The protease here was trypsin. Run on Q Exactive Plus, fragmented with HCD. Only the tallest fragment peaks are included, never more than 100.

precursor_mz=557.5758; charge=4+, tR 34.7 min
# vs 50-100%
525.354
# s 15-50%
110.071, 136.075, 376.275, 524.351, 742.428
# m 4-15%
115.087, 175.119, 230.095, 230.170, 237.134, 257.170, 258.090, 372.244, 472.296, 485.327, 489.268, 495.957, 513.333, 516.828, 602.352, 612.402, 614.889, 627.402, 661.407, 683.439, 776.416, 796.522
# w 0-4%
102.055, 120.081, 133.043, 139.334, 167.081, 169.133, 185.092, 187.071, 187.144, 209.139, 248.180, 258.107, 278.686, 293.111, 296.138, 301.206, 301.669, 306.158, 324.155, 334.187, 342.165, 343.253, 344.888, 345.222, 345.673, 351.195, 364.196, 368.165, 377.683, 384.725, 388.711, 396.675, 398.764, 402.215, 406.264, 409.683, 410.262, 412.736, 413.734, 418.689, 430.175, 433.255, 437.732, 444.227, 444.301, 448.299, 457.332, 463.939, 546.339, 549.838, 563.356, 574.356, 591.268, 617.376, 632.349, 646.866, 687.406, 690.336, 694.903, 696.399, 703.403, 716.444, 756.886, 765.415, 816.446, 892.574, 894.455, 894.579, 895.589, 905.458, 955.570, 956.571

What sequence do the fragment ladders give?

The neutral mass is 2226.274 Da for the 4+ precursor at m/z 557.5758.

Take water plus a proton (19.018) as the start and read the y series from the C-terminus:
y1 376.275: +357.257 = K(+229.16)
y2 513.333: +137.058 = H
y3 612.402: +99.069 = V
y4 683.439: +71.037 = A
y5 796.522: +113.083 = L/I
y6 895.589: +99.067 = V
The last y ion falls 1331.69 short of MH+, which corresponds to unidentified residues

b fragments, read from the N-terminus, starting with one proton (1.007):
b1 301.206: +300.199 = A with the terminal +229.16
b2 372.244: +71.038 = A
b3 485.327: +113.083 = L/I
b5 627.402: +142.075 = possibly A + A
b6 742.428: +115.026 = D

Joining the ladders at b 742.428 and y 895.589: 590.27 = unidentified residues

That gives [+229.1629]-AAL<gap 142.075>D<gap 590.27>VLAVHK[+229.1629]; these steps do not settle the rest. L stands for leucine or isoleucine, which have the same mass.

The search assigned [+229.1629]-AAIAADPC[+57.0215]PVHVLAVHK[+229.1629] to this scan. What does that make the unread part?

142.075 Da is AA, whose residues add up to 142.074.
590.27 Da is PC[+57.0215]PVH, whose residues add up to 590.264.
Total: 2226.271 Da calculated, 2226.274 Da from the precursor.

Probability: 99%
Fragment assignments: 376.275 y1+ | 513.333 y2+ | 257.170 y2++ | 612.402 y3+ | 683.439 y4+ | 796.522 y5+ | 398.764 y5++ | 895.589 y6+ | 448.299 y6++ | 516.828 y7++ | 344.888 y7+++ | 614.889 y9++ | 410.262 y9+++ | 694.903 y10++ | 495.957 y11+++ | 301.206 b1+ | 372.244 b2+ | 485.327 b3+ | 627.402 b5+ | 742.428 b6+ | 457.332 a3+ | 258.107 int AAD | 334.187 int PVH | 433.255 int PVHV | 546.339 int PVHVL | 591.268 int PC[+57.0215]PVH | 617.376 int PVHVLA | 690.336 int PC[+57.0215]PVHV | 110.071 immonium H | 133.043 immonium C(cam) | 230.170 cleaved tag